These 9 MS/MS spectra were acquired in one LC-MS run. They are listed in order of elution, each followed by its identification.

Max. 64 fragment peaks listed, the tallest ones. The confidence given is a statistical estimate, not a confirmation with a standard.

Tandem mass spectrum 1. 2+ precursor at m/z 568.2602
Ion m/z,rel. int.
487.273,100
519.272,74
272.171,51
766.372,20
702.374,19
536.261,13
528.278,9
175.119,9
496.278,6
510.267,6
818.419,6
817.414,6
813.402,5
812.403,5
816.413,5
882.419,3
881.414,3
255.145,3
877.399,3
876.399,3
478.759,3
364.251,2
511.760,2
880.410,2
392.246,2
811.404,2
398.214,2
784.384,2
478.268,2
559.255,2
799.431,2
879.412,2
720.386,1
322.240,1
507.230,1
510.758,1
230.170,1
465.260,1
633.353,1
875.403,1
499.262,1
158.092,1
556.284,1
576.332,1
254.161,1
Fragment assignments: {"precursor-H3PO4++": 519.27, "y(2)+": 272.17, "b(5)-H3PO4+": 766.37, "precursor-CH4SO++": 536.26, "y(1)+": 175.12, "y(2)-NH3+": 255.15, "a(1)+": 364.25, "b(1)+": 392.25, "y(4)-H3PO4+": 398.21, "precursor-H2O++": 559.26, "b(4)-CH4SO+": 633.35, "y(5)-H3PO4+": 499.26, "y(1)-NH3+": 158.09, "b(3)-CH4SO+": 576.33, "y(2)-H2O+": 254.16}
Possible identities:
1) [+304.2071]-SM[+15.9949]TGS[+79.9663]PR, very strong
Molecular formula: C36[13C]7H76N11[15N]2O18PS
Calculated mass: 1134.5065 Da
Error: -0.6 ppm

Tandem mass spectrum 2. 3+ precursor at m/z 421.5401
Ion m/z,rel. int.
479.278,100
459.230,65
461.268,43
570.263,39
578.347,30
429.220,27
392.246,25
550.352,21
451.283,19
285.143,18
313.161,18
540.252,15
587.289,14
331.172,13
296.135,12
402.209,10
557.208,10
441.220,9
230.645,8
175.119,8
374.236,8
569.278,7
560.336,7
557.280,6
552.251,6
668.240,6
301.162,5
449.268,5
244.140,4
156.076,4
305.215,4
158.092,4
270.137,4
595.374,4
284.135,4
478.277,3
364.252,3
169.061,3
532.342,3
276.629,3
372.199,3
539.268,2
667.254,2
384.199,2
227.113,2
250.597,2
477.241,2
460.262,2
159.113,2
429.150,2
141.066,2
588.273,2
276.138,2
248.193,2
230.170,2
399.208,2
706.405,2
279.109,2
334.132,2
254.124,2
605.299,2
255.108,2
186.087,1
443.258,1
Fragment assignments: {"b(2)+": 479.28, "y(5)-H3PO4+": 459.23, "b(2)-H2O+": 461.27, "b(3)+": 578.35, "b(1)+": 392.25, "a(3)+": 550.35, "a(2)+": 451.28, "y(6)-H3PO4+": 587.29, "y(3)-H3PO4+": 331.17, "y(4)-H3PO4+": 402.21, "y(5)+": 557.21, "y(1)+": 175.12, "b(3)-H2O+": 560.34, "y(6)-NH3+": 668.24, "y(2)-H3PO4+": 244.14, "whole tag": 305.22, "y(1)-NH3+": 158.09, "a(1)+": 364.25, "y(6)-H2O+": 667.25, "y(4)++": 250.60, "y(3)+": 429.15, "b(4)+": 706.41, "y(5)++": 279.11, "y(6)-H2O++": 334.13, "int. QG": 186.09}
Possible identities:
1) [+304.2071]-SSVQGASS[+79.9663]R, strong
2) [+304.2071]-SSVQGAS[+79.9663]SR, very weak
The site of the modification is ambiguous.
Molecular formula: C41[13C]7H85N14[15N]2O21P
Calculated mass: 1261.5988 Da
Error: -0.3 ppm

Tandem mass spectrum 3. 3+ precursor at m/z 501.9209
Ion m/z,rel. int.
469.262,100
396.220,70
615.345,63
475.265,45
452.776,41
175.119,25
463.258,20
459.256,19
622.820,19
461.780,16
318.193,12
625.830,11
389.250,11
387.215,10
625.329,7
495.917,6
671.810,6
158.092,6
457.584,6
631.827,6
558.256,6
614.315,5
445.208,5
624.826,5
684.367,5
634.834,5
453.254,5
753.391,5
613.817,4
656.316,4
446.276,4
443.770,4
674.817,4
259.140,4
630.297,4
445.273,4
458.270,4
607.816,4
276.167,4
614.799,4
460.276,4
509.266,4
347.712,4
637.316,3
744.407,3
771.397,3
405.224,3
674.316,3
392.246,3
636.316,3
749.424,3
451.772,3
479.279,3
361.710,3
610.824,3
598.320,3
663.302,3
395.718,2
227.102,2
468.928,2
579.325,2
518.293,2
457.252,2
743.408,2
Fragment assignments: {"precursor-H3PO4+++": 469.26, "b(5)-H3PO4++": 396.22, "y(5)+": 615.35, "y(1)+": 175.12, "b(3)++": 318.19, "y(3)+": 389.25, "precursor-H2O+++": 495.92, "y(1)-NH3+": 158.09, "b(7)++": 558.26, "b(5)++": 445.21, "y(6)-H3PO4+": 684.37, "b(9)-H2O++": 656.32, "y(2)-NH3+": 259.14, "y(2)+": 276.17, "b(8)++": 614.80, "b(7)-H3PO4++": 509.27, "y(7)-H3PO4+": 771.40, "b(1)+": 392.25, "b(2)+": 479.28, "b(4)++": 361.71, "y(5)-NH3+": 598.32, "int. PE": 227.10, "y(4)+": 518.29}
Possible identities:
1) [+304.2071]-SSRSS[+79.9663]PELTR, very strong
Molecular formula: C52[13C]7H104N17[15N]2O24P
Calculated mass: 1502.7415 Da
Error: -0.4 ppm

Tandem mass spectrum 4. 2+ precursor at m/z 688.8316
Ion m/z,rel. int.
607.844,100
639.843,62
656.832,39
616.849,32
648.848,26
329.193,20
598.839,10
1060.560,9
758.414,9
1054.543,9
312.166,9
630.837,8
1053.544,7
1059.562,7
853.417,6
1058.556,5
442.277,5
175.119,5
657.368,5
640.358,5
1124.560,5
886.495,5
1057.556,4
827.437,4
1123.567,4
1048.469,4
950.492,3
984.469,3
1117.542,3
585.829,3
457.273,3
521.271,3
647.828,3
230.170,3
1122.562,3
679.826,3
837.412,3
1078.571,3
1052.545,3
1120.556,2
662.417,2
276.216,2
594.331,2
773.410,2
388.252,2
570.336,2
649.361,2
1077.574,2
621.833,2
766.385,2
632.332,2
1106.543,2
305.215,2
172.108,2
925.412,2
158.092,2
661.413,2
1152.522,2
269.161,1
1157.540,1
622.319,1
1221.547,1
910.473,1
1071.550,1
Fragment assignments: {"precursor-H3PO4++": 639.84, "precursor-CH4SO++": 656.83, "y(3)+": 329.19, "y(7)+": 758.41, "y(3)-NH3+": 312.17, "y(4)+": 442.28, "y(1)+": 175.12, "y(6)+": 657.37, "y(8)-H3PO4+": 827.44, "b(6)+": 1048.47, "b(6)-H3PO4+": 950.49, "b(6)-CH4SO+": 984.47, "b(2)-H3PO4+": 521.27, "precursor-H2O++": 679.83, "b(5)-H3PO4+": 837.41, "y(5)+": 570.34, "whole tag": 305.22, "y(8)+": 925.41, "y(1)-NH3+": 158.09, "b(3)-H3PO4+": 622.32}
Possible identities:
1) [+304.2071]-M[+15.9949]S[+79.9663]TSQIPGR, very strong
Molecular formula: C47[13C]7H95N14[15N]2O21PS
Calculated mass: 1375.6492 Da
Error: -0.4 ppm

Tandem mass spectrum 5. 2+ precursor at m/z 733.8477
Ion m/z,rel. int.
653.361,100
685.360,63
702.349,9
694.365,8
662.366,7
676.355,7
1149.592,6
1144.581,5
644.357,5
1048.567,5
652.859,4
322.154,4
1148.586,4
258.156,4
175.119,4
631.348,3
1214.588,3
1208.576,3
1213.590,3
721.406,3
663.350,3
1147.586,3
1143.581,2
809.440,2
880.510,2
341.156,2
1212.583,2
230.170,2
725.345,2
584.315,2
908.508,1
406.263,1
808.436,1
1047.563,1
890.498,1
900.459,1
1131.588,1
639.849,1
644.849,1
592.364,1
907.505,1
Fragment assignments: {"y(2)+": 322.15, "y(2)-CH4SO+": 258.16, "y(1)+": 175.12, "b(4)+": 721.41, "b(1)+": 406.26, "b(5)+": 808.44, "b(8)-H3PO4+": 1047.56, "b(3)+": 592.36, "b(6)+": 907.51}
Possible identities:
1) [+304.2071]-TSVESVGT[+79.9663]M[+15.9949]R, strong
Molecular formula: C50[13C]7H101N14[15N]2O24PS
Calculated mass: 1465.6809 Da
Error: -0.0 ppm

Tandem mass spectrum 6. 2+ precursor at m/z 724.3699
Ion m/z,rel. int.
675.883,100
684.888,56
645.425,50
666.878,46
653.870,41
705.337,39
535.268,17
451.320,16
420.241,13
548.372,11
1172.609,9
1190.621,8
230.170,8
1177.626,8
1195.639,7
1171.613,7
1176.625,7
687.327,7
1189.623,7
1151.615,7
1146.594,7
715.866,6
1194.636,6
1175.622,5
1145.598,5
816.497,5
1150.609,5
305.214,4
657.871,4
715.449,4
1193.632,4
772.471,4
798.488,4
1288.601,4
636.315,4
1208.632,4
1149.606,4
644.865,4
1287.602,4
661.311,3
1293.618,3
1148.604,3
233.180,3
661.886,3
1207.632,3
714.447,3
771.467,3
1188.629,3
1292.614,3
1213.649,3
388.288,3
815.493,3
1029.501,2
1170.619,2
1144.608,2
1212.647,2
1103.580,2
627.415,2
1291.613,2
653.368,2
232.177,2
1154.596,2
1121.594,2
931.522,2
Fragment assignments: {"y(3)+": 645.43, "b(4)-H3PO4+": 705.34, "b(2)+": 535.27, "y(1)+": 451.32, "b(1)+": 420.24, "y(2)+": 548.37, "whole tag": 305.21, "b(3)+": 636.32, "y(4)-H3PO4+": 714.45, "y(5)-H3PO4+": 815.49, "y(3)-H2O+": 627.42}
Possible identities:
1) [+304.2071]-DDTS[+79.9663]PPK[+304.2071], very strong
Molecular formula: C47[13C]14H101N10[15N]4O23P
Calculated mass: 1446.7253 Da
Error: -0.0 ppm

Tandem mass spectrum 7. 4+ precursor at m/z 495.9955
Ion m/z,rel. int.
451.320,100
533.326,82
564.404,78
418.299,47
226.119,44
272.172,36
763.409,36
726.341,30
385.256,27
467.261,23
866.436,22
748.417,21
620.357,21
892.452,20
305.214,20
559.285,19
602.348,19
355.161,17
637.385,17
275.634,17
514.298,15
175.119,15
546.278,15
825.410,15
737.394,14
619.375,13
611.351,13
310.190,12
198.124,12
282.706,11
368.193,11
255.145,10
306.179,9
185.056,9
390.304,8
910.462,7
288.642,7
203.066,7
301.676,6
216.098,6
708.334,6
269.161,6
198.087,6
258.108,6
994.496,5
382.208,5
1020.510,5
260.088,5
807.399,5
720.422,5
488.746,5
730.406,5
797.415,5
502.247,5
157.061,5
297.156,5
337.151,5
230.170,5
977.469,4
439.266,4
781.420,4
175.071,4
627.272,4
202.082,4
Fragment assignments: {"b(2)+": 533.33, "b(1)+": 418.30, "y(2)+": 272.17, "y(3)+": 385.26, "b(4)+": 748.42, "b(3)+": 620.36, "whole tag": 305.21, "b(3)-H2O+": 602.35, "int. PQE": 355.16, "y(4)+": 514.30, "y(1)+": 175.12, "y(5)+": 611.35, "y(2)-NH3+": 255.15, "y(5)++": 306.18, "a(1)+": 390.30, "y(8)-H3PO4+": 910.46, "a(4)+": 720.42, "b(4)-H2O+": 730.41, "int. PQE-H2O": 337.15, "y(7)-H3PO4+": 781.42}
Possible identities:
1) [+304.2071]-LDSQPQETS[+79.9663]PELPR, strong
2) [+304.2071]-LDSQPQET[+79.9663]SPELPR, very weak
The site of the modification is ambiguous.
Molecular formula: C75[13C]7H135N20[15N]2O32P
Calculated mass: 1979.9526 Da
Error: +0.2 ppm

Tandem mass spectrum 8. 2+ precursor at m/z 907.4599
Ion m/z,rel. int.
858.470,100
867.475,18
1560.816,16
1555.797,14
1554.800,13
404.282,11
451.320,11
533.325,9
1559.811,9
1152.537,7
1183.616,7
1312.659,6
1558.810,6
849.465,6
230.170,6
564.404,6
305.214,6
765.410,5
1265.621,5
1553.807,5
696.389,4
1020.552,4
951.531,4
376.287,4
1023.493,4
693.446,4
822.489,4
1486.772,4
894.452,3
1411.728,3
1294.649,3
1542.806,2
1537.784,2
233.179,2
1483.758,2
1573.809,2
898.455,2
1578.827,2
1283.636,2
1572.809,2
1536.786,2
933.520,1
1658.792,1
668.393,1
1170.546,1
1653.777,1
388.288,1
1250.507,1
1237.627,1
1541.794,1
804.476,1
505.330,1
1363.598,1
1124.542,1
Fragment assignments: {"precursor-H3PO4++": 858.47, "b(1)+": 404.28, "y(1)+": 451.32, "b(2)+": 533.33, "b(7)-H3PO4+": 1152.54, "y(7)-H3PO4+": 1183.62, "y(8)-H3PO4+": 1312.66, "y(2)+": 564.40, "whole tag": 305.21, "b(4)-H3PO4+": 765.41, "b(8)-H3PO4+": 1265.62, "b(3)+": 696.39, "y(6)-H3PO4+": 1020.55, "y(5)+": 951.53, "a(1)+": 376.29, "b(6)-H3PO4+": 1023.49, "y(3)+": 693.45, "y(4)+": 822.49, "b(5)-H3PO4+": 894.45, "precursor-H2O++": 898.46, "y(5)-H2O+": 933.52, "a(3)+": 668.39, "b(7)+": 1250.51, "y(4)-H2O+": 804.48, "a(2)+": 505.33, "b(8)+": 1363.60}
Possible identities:
1) [+304.2071]-VEYS[+79.9663]EEELK[+304.2071], very strong
Molecular formula: C65[13C]14H127N12[15N]4O29P
Calculated mass: 1812.9044 Da
Error: +0.5 ppm

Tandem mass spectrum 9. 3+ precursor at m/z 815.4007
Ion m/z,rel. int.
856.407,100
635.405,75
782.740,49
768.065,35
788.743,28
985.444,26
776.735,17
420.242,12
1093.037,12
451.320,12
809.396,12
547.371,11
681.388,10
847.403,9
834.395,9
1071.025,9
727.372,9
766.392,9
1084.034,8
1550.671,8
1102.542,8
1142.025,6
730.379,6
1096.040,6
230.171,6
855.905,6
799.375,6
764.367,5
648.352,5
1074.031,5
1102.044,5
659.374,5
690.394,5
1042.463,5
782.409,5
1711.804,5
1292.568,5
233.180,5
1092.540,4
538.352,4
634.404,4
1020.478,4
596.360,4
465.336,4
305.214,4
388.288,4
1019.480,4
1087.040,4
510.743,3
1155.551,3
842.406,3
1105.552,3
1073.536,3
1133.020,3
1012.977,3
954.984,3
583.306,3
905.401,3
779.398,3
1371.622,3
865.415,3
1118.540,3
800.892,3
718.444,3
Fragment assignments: {"b(13)-H3PO4++": 856.41, "y(3)+": 635.41, "precursor-H3PO4+++": 782.74, "b(6)+": 985.44, "b(1)+": 420.24, "y(1)+": 451.32, "precursor-H2O+++": 809.40, "y(10)-H3PO4++": 681.39, "y(10)++": 730.38, "b(4)+": 799.38, "b(11)++": 764.37, "b(7)+": 1042.46, "b(13)-H3PO4+": 1711.80, "y(2)+": 538.35, "whole tag": 305.21, "b(8)+": 1155.55, "y(15)++": 1012.98, "b(2)+": 583.31, "b(13)++": 905.40, "b(10)+": 1371.62, "y(4)-H3PO4+": 718.44}
Possible identities:
1) [+304.2071]-DYSEADGLSERTT[+79.9663]PSK[+304.2071], strong
2) [+304.2071]-DYSEADGLSERT[+79.9663]TPSK[+304.2071], very weak
The site of the modification is ambiguous.
Molecular formula: C88[13C]14H165N22[15N]4O40P
Calculated mass: 2443.1765 Da
Error: +1.5 ppm

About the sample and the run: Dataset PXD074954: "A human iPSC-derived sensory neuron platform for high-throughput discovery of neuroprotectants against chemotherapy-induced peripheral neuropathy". The sample was sourced from Homo sapiens. SDS lysis, reduction/alkylation, methanol/chloroform precipitation, Lys-C/trypsin digestion, Fe-NTA phosphopeptide enrichment, TMTpro 18plex labelling, high-pH reversed-phase fractionation into 24 fractions, LC-MS/MS on Orbitrap Ascend. Conditions of this sample: run type: fraction series; extract: Fe-NTA phosphopeptide enrichment; fraction: 9. Proteolysis: trypsin. Recorded with HCD fragmentation (instrument: Orbitrap Ascend).